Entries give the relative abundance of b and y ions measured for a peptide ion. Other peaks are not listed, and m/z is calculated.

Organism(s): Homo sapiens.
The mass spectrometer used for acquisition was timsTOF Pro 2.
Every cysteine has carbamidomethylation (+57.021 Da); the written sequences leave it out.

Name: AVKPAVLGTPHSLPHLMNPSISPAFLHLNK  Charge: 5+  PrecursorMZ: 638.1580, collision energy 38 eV
939.5411, 100 y8
374.2398, 83 y3
613.8482, 81 y11^2+
513.7902, 77 y9^2+
470.2742, 74 y8^2+
771.4512, 71 y6
299.2078, 64 b3
1323.7419, 62 y12
624.3828, 59 y5
261.1557, 55 y2
958.5142, 51 y17^2+
662.3746, 49 y12^2+
570.3322, 45 y10^2+
536.3191, 43 b11^2+
1026.5731, 43 y9
753.4330, 41 b15^2+
511.2987, 40 y4
636.3771, 39 b13^2+
566.3661, 33 b6
784.9163, 32 y14^2+
1437.7849, 29 y13
842.4883, 28 y7
1271.7471, 26 b13
679.4501, 25 b7
736.4716, 24 b8
1071.6310, 22 b11
837.5193, 21 b9
1208.6621, 21 b24^2+
1226.6892, 13 y11
719.3961, 9 y13^2+
1139.6571, 6 y10
187.6235, 5 y3^2+

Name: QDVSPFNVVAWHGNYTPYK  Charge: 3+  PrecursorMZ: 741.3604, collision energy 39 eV
896.9439, 100 y15^2+
343.1612, 79 b3
618.7935, 76 y10^2+
940.4600, 74 y16^2+
848.4175, 66 y14^2+
244.0928, 63 b2
1236.5796, 55 y10
989.9941, 55 y17^2+
583.2749, 52 y9^2+
717.8619, 51 y12^2+
490.2352, 51 y8^2+
430.1932, 50 b4
719.3491, 47 b13^2+
774.8834, 47 y13^2+
674.3144, 47 b6
1047.5076, 46 y18^2+
668.3276, 41 y11^2+
979.4632, 41 y8
1165.5425, 39 y9
671.3399, 39 y5
842.4043, 38 y7
887.4258, 38 b8
1548.7594, 36 y13
407.2289, 34 y3
1335.6481, 32 y11
785.3828, 28 y6
508.2766, 26 y4
986.4942, 25 b9
1057.5312, 20 b10
1038.4841, 19 b18^2+

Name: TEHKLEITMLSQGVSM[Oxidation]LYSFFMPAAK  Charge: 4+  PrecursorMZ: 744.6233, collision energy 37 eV
664.3487, 100 y6
598.8208, 68 b10^2+
898.4492, 59 y8
957.9868, 56 b17^2+
901.4448, 54 b16^2+
1174.5966, 54 y10
846.9099, 54 y15^2+
386.2398, 52 y4
542.2788, 51 b9^2+
406.2122, 51 y7^2+
734.8768, 50 b13^2+
827.9271, 48 b15^2+
368.1565, 46 b3
851.4622, 46 b7
706.3661, 45 b12^2+
517.2803, 44 y5
218.1499, 41 y2
811.4171, 35 y7
1230.1029, 32 b21^2+
609.3355, 31 b5
1083.5503, 31 b9
1061.5125, 30 y9
738.3781, 28 b6
1184.0753, 27 y21^2+
952.5098, 25 b8
1283.6664, 22 b11
1692.8124, 5 y15

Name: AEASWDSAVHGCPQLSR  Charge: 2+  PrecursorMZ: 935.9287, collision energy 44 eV
954.4574, 100 y8
375.2350, 82 y3
272.1241, 57 b3
1211.5950, 54 y11
1124.5630, 47 y10
817.3985, 44 y7
760.3770, 40 y6
600.3464, 38 y5
818.3315, 38 b8
1271.5110, 38 b12
503.2936, 36 y4
747.2944, 34 b7
1054.4589, 31 b10
1053.5259, 29 y9
1326.6219, 23 y12
660.2624, 17 b6
917.4000, 6 b9

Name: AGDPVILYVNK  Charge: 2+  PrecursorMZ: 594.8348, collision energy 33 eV
749.4556, 100 y6
523.2875, 72 y4
666.3821, 49 b7
440.2140, 44 b5
829.4454, 42 b8
928.5139, 42 b9
553.2980, 42 b6
341.1456, 35 b4
945.5768, 33 y8
360.2242, 25 y3
636.3715, 25 y5
1117.6252, 25 y10
848.5240, 23 y7
1060.6038, 20 y9
261.1557, 11 y2

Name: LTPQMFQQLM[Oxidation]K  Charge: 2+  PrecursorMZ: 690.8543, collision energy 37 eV
810.4178, 100 y6
1069.5168, 89 y8
941.4583, 71 y7
294.1482, 69 y2
571.2908, 52 b5
1166.5697, 52 y9
440.2504, 50 b4
718.3593, 42 b6
407.2323, 41 y3
535.2908, 41 y4
1087.5604, 39 b9
663.3494, 30 y5

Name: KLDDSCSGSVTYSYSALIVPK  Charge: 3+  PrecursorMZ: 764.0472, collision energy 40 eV
575.7559, 100 b11^2+
475.6978, 90 b9^2+
977.5666, 87 y9
700.8035, 84 b13^2+
890.5346, 69 y8
343.2340, 64 y3
1140.6299, 62 y10
727.4713, 49 y7
640.4392, 44 y6
559.2722, 41 b5
569.4021, 40 y5
950.3884, 36 b9
1150.5045, 34 b11
1049.4568, 31 b10
863.3564, 28 b8
974.4539, 27 b18^2+

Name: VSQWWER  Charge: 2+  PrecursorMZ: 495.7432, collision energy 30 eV
676.3202, 100 y4
490.2408, 60 y3
804.3787, 54 y5
891.4108, 47 y6
501.2456, 32 b4
175.1190, 3 y1

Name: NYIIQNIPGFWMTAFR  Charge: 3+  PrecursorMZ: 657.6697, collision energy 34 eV
556.7709, 100 y9^2+
811.3920, 78 y6
625.3126, 71 y5
746.3832, 62 b6
504.2816, 55 b4
613.3130, 48 y10^2+
391.1976, 46 b3
494.2722, 46 y4
1112.5345, 41 y9
632.3402, 40 b5
1013.5414, 39 b9
859.4672, 35 b7
1015.4818, 32 y8
1346.6892, 28 b11
278.1135, 23 b2
393.2245, 23 y3
958.4604, 21 y7

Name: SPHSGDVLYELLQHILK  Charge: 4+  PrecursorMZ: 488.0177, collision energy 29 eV
581.2314, 100 b6
373.2809, 80 y3
578.8399, 69 y9^2+
751.4825, 68 y6
638.3984, 62 y5
376.2449, 58 y6^2+
510.3398, 58 y4
993.6091, 54 y8
680.2998, 51 b7
793.3839, 47 b8
466.2045, 44 b5
1156.6725, 43 y9
432.7869, 36 y7^2+
864.5665, 33 y7

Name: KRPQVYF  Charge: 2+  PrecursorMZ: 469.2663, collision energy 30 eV
609.3831, 100 b5
510.3147, 75 b4
772.4464, 49 b6
329.1496, 44 y2
285.2033, 40 b2
653.3293, 14 y5

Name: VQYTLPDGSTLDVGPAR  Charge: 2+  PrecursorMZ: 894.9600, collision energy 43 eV
1184.5906, 100 y12
400.2303, 81 y4
605.3293, 62 b5
828.4574, 38 y8
1561.7856, 36 y15
391.1976, 36 b3
492.2453, 36 b4
1087.5378, 32 y11
727.4097, 29 y7
499.2987, 27 y5
1389.6897, 27 b13
702.3821, 27 b6
874.4305, 26 b8
1297.6747, 23 y13
614.3256, 23 y6
817.4091, 11 b7
972.5109, 10 y10

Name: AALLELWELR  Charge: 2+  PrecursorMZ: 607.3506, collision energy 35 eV
845.4516, 100 y6
716.4090, 69 y5
958.5356, 66 y7
603.3250, 19 y4
1071.6198, 13 y8
611.3763, 5 b6
498.2922, 5 b5
369.2496, 5 b4
256.1656, 4 b3
288.2030, 3 y2
1142.6569, 2 y9
417.2456, 2 y3
1039.5823, 2 b9
926.4982, 1 b8
797.4556, 1 b7